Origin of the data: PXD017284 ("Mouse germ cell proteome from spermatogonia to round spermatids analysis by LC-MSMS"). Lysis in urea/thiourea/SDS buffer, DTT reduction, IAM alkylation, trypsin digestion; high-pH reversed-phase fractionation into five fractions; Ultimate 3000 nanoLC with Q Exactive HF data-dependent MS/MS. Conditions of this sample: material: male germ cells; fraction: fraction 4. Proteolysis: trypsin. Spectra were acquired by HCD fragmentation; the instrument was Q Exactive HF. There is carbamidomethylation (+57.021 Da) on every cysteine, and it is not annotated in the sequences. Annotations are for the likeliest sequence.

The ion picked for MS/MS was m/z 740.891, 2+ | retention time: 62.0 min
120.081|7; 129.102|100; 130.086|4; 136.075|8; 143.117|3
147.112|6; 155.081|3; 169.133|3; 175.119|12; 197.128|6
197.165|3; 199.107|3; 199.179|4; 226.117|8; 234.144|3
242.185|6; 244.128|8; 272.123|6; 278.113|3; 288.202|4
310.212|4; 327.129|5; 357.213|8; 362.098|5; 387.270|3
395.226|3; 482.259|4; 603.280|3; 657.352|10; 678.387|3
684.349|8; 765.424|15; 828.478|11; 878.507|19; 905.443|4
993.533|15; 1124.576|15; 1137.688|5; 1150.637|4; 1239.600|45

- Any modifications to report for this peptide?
  No, nothing to report.

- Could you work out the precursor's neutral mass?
  In daltons, 1479.767, from (m/z − 1.00728) × 2.

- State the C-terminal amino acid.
  Arginine, R.

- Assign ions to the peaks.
  175.119 y1 +R, 288.202 y2 +I, 387.270 y3 +V, 678.387 y5 +QY, 765.424 y6 +S, 878.507 y7 +L, 993.533 y8 +D, 1124.576 y9 +M, 1239.600 y10 +D, 684.349 y11++ +K, 242.185 b2 +LK, 357.213 b3 +D, 603.280 b5 +MD, 244.128 internal KD, 362.098 internal DMD, 136.075 imm Y

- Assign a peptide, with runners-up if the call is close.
  LKDMDLSQYVIR
P(correct): 99%